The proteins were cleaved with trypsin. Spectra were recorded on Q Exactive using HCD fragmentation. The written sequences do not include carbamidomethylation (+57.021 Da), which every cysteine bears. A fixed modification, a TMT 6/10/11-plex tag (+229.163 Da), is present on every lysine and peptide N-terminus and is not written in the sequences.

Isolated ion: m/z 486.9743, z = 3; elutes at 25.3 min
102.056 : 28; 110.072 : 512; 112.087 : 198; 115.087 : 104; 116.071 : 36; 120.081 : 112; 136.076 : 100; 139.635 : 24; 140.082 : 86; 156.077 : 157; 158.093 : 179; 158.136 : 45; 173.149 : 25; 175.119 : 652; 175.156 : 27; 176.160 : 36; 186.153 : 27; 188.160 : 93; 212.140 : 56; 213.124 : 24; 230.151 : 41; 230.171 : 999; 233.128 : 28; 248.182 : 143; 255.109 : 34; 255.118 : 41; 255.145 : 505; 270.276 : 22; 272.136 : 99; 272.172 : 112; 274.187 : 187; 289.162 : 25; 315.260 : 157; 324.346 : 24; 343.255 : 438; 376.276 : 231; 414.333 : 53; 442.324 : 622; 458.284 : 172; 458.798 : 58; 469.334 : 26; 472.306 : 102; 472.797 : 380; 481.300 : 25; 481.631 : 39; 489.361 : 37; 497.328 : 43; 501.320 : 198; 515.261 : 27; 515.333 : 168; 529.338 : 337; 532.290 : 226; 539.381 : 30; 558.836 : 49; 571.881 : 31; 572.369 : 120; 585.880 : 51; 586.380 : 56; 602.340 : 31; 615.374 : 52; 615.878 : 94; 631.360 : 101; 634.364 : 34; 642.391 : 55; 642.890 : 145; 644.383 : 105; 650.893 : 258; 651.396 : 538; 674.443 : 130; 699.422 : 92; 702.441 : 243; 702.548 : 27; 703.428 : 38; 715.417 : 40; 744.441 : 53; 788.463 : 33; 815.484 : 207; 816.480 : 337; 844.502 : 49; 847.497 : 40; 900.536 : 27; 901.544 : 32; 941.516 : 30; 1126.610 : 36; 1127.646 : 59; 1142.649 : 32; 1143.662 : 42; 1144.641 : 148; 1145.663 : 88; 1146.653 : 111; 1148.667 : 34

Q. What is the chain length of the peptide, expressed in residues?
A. 8 amino acid residues.

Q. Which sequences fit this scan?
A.
1. IDKELINR - high

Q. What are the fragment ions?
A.
ion	m/z
immonium E	102.056
immonium R-NH3	112.087
y1-NH3	158.093
y1	175.119
intact tag	230.171
y2-NH3	272.136
y2	289.162
a1	315.260
b1	343.255
b2	458.284
b4++	472.797
p-NH3+++	481.300
p-NH3+++ M+1	481.631
y6++	501.320
y4	515.333
b5++	529.338
y7++	558.836
b6++	585.880
b6++ M+1	586.380
int. DKE	602.340
y5	644.383
int. DKEL	715.417

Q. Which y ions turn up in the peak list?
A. y1, y2, y4, y5, y6 and y7.

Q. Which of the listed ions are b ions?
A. b1, b2, b4, b5 and b6.

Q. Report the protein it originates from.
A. Tryptophan--tRNA ligase, cytoplasmic (WARS1, P23381), residues 112 to 119.

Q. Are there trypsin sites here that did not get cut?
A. It contains 1, located after K3.